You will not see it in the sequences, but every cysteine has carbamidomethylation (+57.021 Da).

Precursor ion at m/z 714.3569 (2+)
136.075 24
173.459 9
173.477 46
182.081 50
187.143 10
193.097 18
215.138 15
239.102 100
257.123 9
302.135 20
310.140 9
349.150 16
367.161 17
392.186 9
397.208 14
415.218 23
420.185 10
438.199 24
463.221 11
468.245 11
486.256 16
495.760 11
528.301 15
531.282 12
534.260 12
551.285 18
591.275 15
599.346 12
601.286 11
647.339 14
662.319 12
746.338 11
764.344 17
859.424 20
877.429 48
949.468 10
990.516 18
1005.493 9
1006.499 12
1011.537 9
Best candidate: ITEALADYLAGAGY (confidence 99%)
Modifications: none
Formula: C65H98N14O22
Calculated mass: 1426.6980 Da
Share of listed intensity explained: 63%
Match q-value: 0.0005
Neutral mass: 1426.699 Da
Order not fixed by the main ion series: I1-T2, E3-A4, D7-Y8
Ion assignments: 136.075 immonium Y, 182.081 y1, 187.143 a2, 215.138 b2, 239.102 y2, 257.123 int AGAG, 302.135 int TEA, 310.140 y3, 349.150 y4-H2O, 367.161 y4, 397.208 b4-H2O, 415.218 b4, 438.199 y5, 463.221 int LADY, 528.301 b5, 551.285 y6, 599.346 b6, 859.424 b8-H2O, 877.429 b8, 990.516 b9

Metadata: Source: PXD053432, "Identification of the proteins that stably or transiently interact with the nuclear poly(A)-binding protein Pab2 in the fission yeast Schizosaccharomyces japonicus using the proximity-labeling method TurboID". The sample was obtained from Schizosaccharomyces japonicus. Conditions of this sample: material: vegetative cells; genotype: parental strain (untagged); treatment: no bait (parental control); extract: streptavidin enrichment of biotinylated proteins. The peptides come from proteins digested with trypsin. Precursors were fragmented using HCD; instrument: Orbitrap Fusion.